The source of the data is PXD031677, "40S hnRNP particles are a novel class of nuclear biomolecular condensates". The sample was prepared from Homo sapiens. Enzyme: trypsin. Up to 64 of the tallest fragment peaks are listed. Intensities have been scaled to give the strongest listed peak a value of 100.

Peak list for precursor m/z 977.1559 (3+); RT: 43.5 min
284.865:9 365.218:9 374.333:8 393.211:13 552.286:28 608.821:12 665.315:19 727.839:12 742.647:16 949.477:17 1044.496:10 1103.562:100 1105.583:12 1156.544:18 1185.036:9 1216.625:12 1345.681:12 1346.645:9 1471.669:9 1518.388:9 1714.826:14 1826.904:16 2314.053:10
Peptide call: IREYFGGFGEVESIELPMDNKTNKR (60%)
Observed mass: 2928.446 Da
Ion assignments: y9 = 1103.562; y9²⁺ = 552.286; b10 = 1156.544; b16 = 1826.904; y10²⁺ = 608.821; b13-NH3²⁺ = 727.839; y10 = 1216.625; y11 = 1345.681; b13 = 1471.669